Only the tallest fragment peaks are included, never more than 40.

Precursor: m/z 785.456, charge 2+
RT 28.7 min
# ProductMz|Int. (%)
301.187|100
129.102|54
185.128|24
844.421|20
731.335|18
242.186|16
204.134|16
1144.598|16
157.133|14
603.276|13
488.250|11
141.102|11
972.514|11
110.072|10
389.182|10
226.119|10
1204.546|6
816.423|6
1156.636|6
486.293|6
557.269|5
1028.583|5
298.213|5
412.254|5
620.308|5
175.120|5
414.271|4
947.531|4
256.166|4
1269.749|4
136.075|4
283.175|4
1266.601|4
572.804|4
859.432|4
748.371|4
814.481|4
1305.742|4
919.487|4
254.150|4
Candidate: no peptide assigned

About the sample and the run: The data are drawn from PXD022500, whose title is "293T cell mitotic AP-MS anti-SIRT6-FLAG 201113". The sample under study is from Homo sapiens. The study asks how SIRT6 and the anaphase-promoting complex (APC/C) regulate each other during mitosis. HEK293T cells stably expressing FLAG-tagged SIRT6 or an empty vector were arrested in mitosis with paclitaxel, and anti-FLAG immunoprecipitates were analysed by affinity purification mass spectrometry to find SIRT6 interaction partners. Sample conditions: strain: HEK293T; material: cells; treatment: paclitaxel (mitotic arrest); time: mitosis; medium: DMEM with 10% fetal bovine serum; extract: anti-FLAG immunoprecipitation, in-gel digest. The peptides come from proteins digested with trypsin. Measured on Q Exactive HF (HCD).